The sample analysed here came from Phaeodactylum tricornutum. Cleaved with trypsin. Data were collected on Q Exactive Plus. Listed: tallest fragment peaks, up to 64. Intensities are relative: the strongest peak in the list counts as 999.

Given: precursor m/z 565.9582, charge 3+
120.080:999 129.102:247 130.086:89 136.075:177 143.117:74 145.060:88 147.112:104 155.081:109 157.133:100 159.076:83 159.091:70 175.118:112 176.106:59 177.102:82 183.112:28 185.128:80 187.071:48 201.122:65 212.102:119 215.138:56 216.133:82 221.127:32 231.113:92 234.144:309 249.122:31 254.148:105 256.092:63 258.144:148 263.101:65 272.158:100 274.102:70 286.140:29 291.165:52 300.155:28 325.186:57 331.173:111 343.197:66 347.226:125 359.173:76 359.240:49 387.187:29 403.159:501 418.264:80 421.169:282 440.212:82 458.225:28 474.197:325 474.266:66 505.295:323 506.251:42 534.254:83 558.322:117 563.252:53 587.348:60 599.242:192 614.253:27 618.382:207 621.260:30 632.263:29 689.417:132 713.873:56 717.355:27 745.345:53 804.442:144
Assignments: 120.080 (imm. F); 129.102 (y1-H2O+); 130.086 (y1-NH3+); 147.112 (y1+); 155.081 (PG internal); 157.133 (AL-CO internal); 159.076 (SA internal); 185.128 (AL internal); 187.071 (DA internal); 201.122 (y4-NH3++); 212.102 (PGG internal); 216.133 (y2-H2O+); 221.127 (a2+); 231.113 (b2-H2O+); 234.144 (y2+); 249.122 (b2+); 254.148 (ALS-H2O internal); 256.092 (TD[Carbamidomethyl]-H2O internal); 258.144 (D[Carbamidomethyl]I-CO internal); 263.101 (FD internal); 272.158 (ALS internal); 274.102 (TD[Carbamidomethyl] internal); 286.140 (D[Carbamidomethyl]I internal); 300.155 (DAL internal); 325.186 (IPGG internal); 343.197 (ALSA internal); 347.226 (y3+); 387.187 (TD[Carbamidomethyl]I internal); 403.159 (b3-H2O+); 418.264 (y4+); 421.169 (b3+); 440.212 (D[Carbamidomethyl]IPG internal); 474.197 (PGGFD internal); 505.295 (y5+); 534.254 (b4+); 618.382 (y6+); 689.417 (y7+); 717.355 (a7+); 745.345 (b7+); 804.442 (y8+)
Sequences that fit:
#1 FTD[Carbamidomethyl]IPGGFDALSAISK (prob. 55%)
#2 [Carbamidomethyl]-FTDIPGGFDALSAISK (prob. 20%)
Same sequence; the site is what is uncertain.
Measured neutral mass: 1694.853 Da